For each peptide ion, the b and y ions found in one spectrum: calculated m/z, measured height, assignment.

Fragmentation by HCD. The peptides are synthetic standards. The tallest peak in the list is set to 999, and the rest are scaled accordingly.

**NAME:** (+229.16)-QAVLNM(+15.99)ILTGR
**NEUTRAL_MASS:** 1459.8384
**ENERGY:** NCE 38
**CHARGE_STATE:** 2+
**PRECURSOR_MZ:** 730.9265
358.229:999 "b1"
429.266:789 "b2"
528.334:739 "b3"
175.119:460 "y1"
641.418:420 "b4"
755.461:420 "b5"
232.140:230 "y2"
559.356:160 "y5"
446.272:150 "y4"
333.188:130 "y3"
902.497:130 "b6"
1103.624:50 "y10"
1015.581:40 "b7"
933.519:30 "y8"
1032.587:30 "y9"
//

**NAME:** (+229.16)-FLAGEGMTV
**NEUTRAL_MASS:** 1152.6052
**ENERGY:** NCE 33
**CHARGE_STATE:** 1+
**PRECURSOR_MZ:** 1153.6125
490.323:999 "b2"
377.239:929 "b1"
561.360:859 "b3"
747.424:759 "b5"
804.445:609 "b6"
935.486:450 "b7"
618.381:410 "b4"
1036.533:230 "b8"
219.134:30 "y2"
777.381:30 "y8"
593.260:10 "y6"
664.297:10 "y7"
//

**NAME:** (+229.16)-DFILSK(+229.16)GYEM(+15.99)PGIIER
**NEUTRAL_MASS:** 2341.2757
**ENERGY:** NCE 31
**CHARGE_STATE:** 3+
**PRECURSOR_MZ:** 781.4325
175.119:999 "y1"
756.429:841 "b9++"
345.197:552 "b1"
829.947:447 "b10++"
581.865:394 "b6++"
684.404:368 "y6"
605.350:342 "b3"
492.266:315 "b2"
691.908:315 "b8++"
1084.589:289 "b15++"
718.434:263 "b4"
963.526:237 "b13++"
610.376:210 "b7++"
831.439:210 "y7"
906.984:158 "b12++"
999.550:158 "y15++"
805.466:131 "b5"
869.474:131 "y13++"
417.246:105 "y3"
769.416:105 "y11++"
926.016:105 "y14++"
1180.567:105 "y10"
812.932:79 "y12++"
1020.068:79 "b14++"
304.162:53 "y2"
530.330:53 "y4"
587.351:53 "y5"
960.482:53 "y8"
//

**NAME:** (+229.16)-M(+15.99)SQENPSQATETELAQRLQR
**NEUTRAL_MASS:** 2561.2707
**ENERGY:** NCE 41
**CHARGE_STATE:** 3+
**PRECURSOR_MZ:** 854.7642
175.119:999 "y1"
864.455:410 "y15++"
835.382:397 "b5"
442.775:356 "y7++"
416.262:287 "y3"
557.820:287 "y9++"
721.339:219 "b4"
377.206:205 "b1"
921.477:178 "y16++"
1093.543:164 "y19++"
303.178:150 "y2"
1050.027:137 "y18++"
592.296:123 "b3"
884.542:123 "y7"
708.384:110 "y12++"
985.998:110 "y17++"
622.341:68 "y10++"
672.865:68 "y11++"
1019.467:68 "b7"
//

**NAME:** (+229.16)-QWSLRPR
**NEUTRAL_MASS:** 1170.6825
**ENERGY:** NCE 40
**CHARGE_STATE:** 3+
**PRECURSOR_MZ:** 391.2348
175.119:999 "y1"
358.229:729 "b1"
272.172:589 "y2"
544.308:170 "b2"
631.340:130 "b3"
407.738:100 "y6++"
628.389:90 "y5"
814.468:80 "y6"
271.182:70 "y4++"
314.698:60 "y5++"
136.589:20 "y2++"
//

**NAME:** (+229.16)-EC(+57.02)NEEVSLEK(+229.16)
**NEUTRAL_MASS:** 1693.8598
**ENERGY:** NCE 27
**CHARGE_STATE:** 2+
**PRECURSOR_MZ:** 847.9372
376.276:999 "y1"
359.213:539 "b1"
705.434:519 "y4"
891.372:460 "b5"
505.318:350 "y2"
804.503:320 "y5"
762.329:300 "b4"
990.440:300 "b6"
933.545:240 "y6"
1319.599:220 "b9"
519.243:180 "b2"
618.402:180 "y3"
633.286:160 "b3"
1077.472:150 "b7"
1336.662:140 "y9"
1062.588:70 "y7"
1176.631:70 "y8"
1190.556:70 "b8"
//

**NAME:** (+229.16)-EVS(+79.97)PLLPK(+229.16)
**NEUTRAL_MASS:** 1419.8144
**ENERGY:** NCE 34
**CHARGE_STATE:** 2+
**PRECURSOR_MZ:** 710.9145
473.328:999 "y2"
796.549:330 "y5"
359.213:270 "b1"
586.413:150 "y3"
458.281:140 "b2"
376.276:100 "y1"
948.500:60 "b6"
835.416:30 "b5"
699.497:20 "y4"
//

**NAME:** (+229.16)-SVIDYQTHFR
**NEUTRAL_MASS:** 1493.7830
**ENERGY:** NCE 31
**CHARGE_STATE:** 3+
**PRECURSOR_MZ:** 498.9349
644.382:999 "b4"
560.294:509 "y4"
416.271:330 "b2"
688.353:200 "y5"
459.246:190 "y3"
807.445:180 "b5"
529.355:170 "b3"
322.187:120 "y2"
966.443:90 "y7"
175.119:80 "y1"
851.416:80 "y6"
230.127:60 "y3++"
426.212:60 "y6++"
935.504:60 "b6"
280.651:50 "y4++"
317.202:50 "b1"
1036.551:30 "b7"
344.680:20 "y5++"
483.725:20 "y7++"
1079.527:10 "y8"
//

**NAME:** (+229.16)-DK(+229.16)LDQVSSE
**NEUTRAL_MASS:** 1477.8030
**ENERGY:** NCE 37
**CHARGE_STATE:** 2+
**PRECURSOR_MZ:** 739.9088
465.787:999 "b4++"
529.816:549 "b5++"
579.350:310 "b6++"
622.866:220 "b7++"
345.197:90 "b1"
235.092:60 "y2"
666.382:60 "b8++"
930.566:60 "b4"
148.060:40 "y1"
1058.625:40 "b5"
322.124:20 "y3"
1134.620:20 "y8"
702.455:10 "b2"
1157.693:10 "b6"
//

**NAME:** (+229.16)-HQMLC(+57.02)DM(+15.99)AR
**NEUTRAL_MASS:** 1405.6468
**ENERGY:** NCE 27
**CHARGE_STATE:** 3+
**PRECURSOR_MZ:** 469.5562
248.147:999 "b2++"
668.249:689 "y5"
313.668:679 "b3++"
495.288:420 "b2"
367.229:380 "b1"
626.328:350 "b3"
781.333:350 "y6"
508.218:240 "y4"
370.210:220 "b4++"
334.628:110 "y5++"
391.170:100 "y6++"
739.412:90 "b4"
393.191:80 "y3"
912.374:80 "y7"
450.225:70 "b5++"
507.739:70 "b6++"
175.119:40 "y1"
246.156:30 "y2"
184.118:20 "b1++"
456.690:20 "y7++"
520.720:20 "y8++"
581.256:20 "b7++"
//

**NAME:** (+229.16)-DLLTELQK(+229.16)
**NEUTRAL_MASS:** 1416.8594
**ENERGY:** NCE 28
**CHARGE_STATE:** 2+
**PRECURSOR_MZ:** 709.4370
345.197:999 "b1"
376.276:999 "y1"
847.509:919 "y5"
571.365:899 "b3"
801.456:899 "b5"
458.281:879 "b2"
617.418:639 "y3"
504.334:529 "y2"
960.593:519 "y6"
914.540:500 "b6"
672.413:480 "b4"
1073.677:460 "y7"
746.461:450 "y4"
1042.598:380 "b7"
//

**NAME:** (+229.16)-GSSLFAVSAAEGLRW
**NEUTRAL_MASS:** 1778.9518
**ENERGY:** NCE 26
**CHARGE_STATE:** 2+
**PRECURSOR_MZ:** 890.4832
531.304:999 "y4"
788.438:869 "b14++"
574.340:490 "b4"
721.408:410 "b5"
792.445:400 "b6"
461.256:240 "b3"
1059.558:220 "y10"
1249.663:220 "b11"
374.224:210 "b2"
287.192:180 "b1"
988.521:170 "y9"
1206.627:170 "y11"
978.546:130 "b8"
361.198:110 "y2"
1120.620:110 "b10"
731.383:100 "y6"
802.421:90 "y7"
1049.583:90 "b9"
660.346:70 "y5"
1319.711:50 "y12"
205.097:30 "y1"
1306.684:30 "b12"
//